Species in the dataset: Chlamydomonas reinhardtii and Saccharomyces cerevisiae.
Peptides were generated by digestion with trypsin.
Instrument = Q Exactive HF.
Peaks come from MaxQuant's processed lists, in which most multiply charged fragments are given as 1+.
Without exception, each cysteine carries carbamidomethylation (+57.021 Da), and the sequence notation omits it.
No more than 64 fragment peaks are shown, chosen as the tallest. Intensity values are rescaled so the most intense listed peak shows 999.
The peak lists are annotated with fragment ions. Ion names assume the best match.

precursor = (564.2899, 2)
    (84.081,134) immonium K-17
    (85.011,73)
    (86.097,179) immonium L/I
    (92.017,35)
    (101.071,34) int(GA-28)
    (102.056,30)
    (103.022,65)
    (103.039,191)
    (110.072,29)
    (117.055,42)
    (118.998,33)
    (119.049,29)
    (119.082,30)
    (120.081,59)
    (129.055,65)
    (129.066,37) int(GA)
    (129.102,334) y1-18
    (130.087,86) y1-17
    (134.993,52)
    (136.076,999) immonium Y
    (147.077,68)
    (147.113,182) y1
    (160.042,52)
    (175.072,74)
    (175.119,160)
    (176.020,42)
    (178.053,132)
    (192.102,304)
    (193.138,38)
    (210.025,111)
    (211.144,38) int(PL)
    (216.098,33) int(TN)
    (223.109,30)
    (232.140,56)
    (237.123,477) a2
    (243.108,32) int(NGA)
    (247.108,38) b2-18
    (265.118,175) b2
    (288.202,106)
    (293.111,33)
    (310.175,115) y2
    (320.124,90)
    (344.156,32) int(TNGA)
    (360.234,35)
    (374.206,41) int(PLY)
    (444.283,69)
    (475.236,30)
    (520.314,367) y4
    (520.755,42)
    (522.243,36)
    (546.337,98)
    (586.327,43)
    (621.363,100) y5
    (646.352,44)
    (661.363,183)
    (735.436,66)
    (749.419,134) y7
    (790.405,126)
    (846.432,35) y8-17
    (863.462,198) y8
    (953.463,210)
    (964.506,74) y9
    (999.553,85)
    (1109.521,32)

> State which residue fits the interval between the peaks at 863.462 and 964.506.
They sit 101.044 apart, and that matches threonine (T) (residue mass 101.048).

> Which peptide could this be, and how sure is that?
1) YTNGATPLYK (99%)

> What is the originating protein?
Mitochondrial inner membrane i-AAA protease supercomplex subunit YME1 (YME1, P32795, Saccharomyces cerevisiae), residues 550 to 559.

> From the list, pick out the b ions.
b2.

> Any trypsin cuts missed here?
None present.